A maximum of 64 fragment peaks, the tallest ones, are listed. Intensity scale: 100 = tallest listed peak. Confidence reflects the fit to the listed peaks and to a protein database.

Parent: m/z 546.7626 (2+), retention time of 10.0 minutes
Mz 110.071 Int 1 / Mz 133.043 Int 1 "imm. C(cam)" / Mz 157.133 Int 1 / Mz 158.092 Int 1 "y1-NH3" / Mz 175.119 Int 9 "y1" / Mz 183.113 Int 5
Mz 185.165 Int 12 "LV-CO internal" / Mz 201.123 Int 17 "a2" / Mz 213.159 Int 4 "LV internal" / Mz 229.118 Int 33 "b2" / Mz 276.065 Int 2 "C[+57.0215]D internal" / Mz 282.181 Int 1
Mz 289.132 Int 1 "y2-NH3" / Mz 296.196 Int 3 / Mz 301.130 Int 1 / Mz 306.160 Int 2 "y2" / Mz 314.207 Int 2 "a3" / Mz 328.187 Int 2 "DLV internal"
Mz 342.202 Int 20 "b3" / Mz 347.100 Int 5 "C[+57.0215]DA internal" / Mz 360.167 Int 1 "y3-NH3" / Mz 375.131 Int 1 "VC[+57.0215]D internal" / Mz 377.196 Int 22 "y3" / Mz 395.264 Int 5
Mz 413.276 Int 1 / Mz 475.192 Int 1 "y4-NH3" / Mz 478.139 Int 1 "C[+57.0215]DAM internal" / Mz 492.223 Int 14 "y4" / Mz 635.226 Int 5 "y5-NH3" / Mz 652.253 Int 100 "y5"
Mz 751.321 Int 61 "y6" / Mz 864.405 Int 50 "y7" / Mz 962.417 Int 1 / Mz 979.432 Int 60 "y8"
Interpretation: IDLVC[+57.0215]DAMR
Confidence: very strong
Modified residues: carbamidomethylation on C5; Chemical formula: C44H77N13O15S2; Monoisotopic mass: 1091.5104 Da; Precursor mass error: +0.3 ppm; Intensity explained: 95%; Bonds covered: 8 of 8; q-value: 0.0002; Precursor neutral mass: 1091.511 Da; Order not fixed by the main ion series: none

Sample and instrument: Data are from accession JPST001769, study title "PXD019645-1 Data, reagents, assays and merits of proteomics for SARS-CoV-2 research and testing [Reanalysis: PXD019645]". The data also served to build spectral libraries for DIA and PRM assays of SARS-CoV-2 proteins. The protein sample was treated with trypsin for digestion. Instrument | Orbitrap Fusion Lumos.